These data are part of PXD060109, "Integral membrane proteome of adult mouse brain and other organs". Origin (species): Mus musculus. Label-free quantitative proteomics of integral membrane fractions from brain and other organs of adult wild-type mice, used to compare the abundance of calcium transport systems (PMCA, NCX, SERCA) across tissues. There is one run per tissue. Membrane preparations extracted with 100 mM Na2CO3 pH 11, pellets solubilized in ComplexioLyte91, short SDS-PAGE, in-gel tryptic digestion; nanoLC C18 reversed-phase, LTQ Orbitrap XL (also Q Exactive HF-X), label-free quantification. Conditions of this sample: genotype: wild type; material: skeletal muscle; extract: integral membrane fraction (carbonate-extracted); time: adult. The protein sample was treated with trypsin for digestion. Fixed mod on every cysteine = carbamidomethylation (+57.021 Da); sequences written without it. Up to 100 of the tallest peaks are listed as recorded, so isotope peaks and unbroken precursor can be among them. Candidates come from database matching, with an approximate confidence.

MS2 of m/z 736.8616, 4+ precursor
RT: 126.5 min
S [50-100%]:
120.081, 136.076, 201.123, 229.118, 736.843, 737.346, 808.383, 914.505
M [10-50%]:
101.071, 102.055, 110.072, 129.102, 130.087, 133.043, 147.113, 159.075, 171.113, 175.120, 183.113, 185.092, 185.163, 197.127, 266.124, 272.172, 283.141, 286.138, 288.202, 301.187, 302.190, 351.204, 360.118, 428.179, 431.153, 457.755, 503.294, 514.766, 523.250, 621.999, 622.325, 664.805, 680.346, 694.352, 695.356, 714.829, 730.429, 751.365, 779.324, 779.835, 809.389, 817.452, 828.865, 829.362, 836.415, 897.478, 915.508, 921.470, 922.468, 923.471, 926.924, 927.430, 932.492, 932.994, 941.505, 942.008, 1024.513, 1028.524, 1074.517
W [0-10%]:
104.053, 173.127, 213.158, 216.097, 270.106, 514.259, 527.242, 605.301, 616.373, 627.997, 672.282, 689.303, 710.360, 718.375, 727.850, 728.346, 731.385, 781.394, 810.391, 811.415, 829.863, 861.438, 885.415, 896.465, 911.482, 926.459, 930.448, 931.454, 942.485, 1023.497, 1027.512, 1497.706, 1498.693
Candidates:
1. ASNTSEVYFDGVKVPSENVLGEVGDGFK: 0.90
Mass error: +1.2 ppm; Explained intensity: 32%; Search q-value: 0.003; Protein match: Very long-chain specific acyl-CoA dehydrogenase, mitochondrial (Acadvl, P50544); Order taken from the database: A1-S2, N3-V7, Y8-V14, P15-V19, G24-D25, G26-F27
Annotation:
147.113: y1
351.204: y3
523.250: y5
622.325: y6
751.365: y7
808.383: y8
921.470: y9
159.075: b2
689.303: b7
1497.706: b14
129.102: y1-H2O
130.087: y1-NH3
605.301: y6-NH3
672.282: b7-NH3
286.138: internal-GEV
428.179: internal-PSEN
527.242: internal-PSENV
102.055: immonium E
120.081: immonium F
136.076: immonium Y
809.389: y8 iso1
810.391: y8 iso2
922.468: y9 iso1
923.471: y9 iso2